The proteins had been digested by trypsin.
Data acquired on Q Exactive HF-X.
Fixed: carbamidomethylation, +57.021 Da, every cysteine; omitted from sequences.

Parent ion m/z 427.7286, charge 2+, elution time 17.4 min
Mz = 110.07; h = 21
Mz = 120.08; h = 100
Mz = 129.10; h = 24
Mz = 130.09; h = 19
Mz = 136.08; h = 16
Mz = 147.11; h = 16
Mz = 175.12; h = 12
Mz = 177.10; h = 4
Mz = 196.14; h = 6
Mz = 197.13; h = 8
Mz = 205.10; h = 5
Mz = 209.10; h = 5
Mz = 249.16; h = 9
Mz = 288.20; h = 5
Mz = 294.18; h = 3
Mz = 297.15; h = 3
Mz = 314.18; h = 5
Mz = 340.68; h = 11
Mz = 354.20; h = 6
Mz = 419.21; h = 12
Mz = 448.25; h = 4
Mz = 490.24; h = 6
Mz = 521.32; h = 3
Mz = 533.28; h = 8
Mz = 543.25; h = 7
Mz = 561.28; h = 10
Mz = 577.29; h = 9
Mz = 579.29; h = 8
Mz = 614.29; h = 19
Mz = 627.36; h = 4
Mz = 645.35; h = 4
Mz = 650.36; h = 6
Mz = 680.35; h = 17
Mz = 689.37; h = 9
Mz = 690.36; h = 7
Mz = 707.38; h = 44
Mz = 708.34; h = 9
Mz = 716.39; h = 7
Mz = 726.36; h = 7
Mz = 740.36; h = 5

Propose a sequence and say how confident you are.
FGERAFK (99%)

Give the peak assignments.
y1+ = 147.11, y2+ = 294.18, y4+ = 521.32, y5+ = 650.36, y6+ = 707.38, y6++ = 354.20, b2+ = 205.10, b4+ = 490.24, b5+ = 561.28, b6+ = 708.34, y1-H2O+ = 129.10, y1-NH3+ = 130.09, y6-H2O+ = 689.37, y6-NH3+ = 690.36, a2+ = 177.10, a5+ = 533.28, a6+ = 680.35, parent-NH3++ = 419.21, immonium F = 120.08